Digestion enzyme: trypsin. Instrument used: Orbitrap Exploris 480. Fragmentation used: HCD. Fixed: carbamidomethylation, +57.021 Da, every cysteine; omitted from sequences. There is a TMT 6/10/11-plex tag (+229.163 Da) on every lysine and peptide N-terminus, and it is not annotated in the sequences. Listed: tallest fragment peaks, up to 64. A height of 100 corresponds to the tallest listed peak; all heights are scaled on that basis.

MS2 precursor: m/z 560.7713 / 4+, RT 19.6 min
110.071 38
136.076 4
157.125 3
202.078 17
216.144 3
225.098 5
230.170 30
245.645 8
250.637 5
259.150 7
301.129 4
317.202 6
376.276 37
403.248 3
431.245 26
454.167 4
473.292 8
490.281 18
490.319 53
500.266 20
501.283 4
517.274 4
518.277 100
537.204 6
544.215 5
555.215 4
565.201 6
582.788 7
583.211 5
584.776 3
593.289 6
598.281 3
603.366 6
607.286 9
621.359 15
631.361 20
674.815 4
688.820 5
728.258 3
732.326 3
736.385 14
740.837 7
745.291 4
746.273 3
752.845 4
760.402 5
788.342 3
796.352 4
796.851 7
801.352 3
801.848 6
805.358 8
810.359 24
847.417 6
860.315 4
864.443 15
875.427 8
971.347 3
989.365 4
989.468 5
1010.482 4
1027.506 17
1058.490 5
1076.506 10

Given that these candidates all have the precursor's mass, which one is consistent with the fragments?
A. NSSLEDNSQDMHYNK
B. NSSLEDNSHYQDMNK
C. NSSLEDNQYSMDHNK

It is B, NSSLEDNSHYQDMNK.

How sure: near certain
Fragment matches: 110.071 is Imm-H; 136.076 is Imm-Y; 225.098 is internal SH; 230.170 is intact tag; 301.129 is internal HY; 376.276 is y1; 403.248 is a2; 431.245 is b2; 454.167 is internal DNSH; 473.292 is y2-17; 490.281 is a3; 490.319 is y2; 500.266 is b3-18; 518.277 is b3; 544.215 is internal HYQD; 582.788 is y7^2; 598.281 is b9-18^2; 603.366 is a4; 607.286 is b9^2; 621.359 is y3; 631.361 is b4; 674.815 is y9-17^2; 688.820 is b10^2; 732.326 is y10-17^2; 736.385 is y4; 740.837 is y10^2; 752.845 is b11^2; 760.402 is b5; 796.352 is y11-18^2; 796.851 is y11-17^2; 801.352 is b12-18^2; 801.848 is b12-17^2; 805.358 is y11^2; 810.359 is b12^2; 847.417 is y5-17; 864.443 is y5; 875.427 is b6; 989.468 is b7; 1010.482 is y6-17; 1027.506 is y6; 1058.490 is b8-18; 1076.506 is b8